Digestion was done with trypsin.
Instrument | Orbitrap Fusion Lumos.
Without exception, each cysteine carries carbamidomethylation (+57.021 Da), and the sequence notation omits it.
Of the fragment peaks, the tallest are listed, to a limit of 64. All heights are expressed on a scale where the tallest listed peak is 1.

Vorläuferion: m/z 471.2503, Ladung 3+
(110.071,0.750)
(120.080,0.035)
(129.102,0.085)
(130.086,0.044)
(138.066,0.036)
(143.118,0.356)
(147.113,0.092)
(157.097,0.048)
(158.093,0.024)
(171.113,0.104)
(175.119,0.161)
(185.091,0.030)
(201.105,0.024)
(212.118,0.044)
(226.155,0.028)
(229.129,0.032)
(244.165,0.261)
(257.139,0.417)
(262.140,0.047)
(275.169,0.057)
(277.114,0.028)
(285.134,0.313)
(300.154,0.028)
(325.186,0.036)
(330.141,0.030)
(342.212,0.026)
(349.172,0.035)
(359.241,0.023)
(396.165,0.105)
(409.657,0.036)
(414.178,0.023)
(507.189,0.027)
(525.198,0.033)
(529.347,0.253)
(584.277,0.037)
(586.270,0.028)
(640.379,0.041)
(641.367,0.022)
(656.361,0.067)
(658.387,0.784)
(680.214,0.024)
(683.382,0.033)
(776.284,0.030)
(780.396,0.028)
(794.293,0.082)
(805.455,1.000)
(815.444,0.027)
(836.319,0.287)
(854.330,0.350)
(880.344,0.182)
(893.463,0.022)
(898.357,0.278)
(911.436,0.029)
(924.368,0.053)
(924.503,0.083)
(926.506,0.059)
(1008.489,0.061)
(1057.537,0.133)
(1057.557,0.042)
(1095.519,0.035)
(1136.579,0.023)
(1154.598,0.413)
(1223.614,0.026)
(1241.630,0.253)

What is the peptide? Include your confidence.
1) GISPMNRPPLSDK (prob. 0.99)

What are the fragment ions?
{"129.102": "y1-H2O", "130.086": "y1-NH3", "143.118": "a2", "147.113": "y1", "171.113": "b2", "262.140": "y2", "349.172": "y3", "656.361": "y6", "926.506": "y8", "1057.537": "y9", "1136.579": "y10-H2O", "1154.598": "y10", "1223.614": "y11-H2O", "1241.630": "y11"}

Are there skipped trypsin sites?
No, none.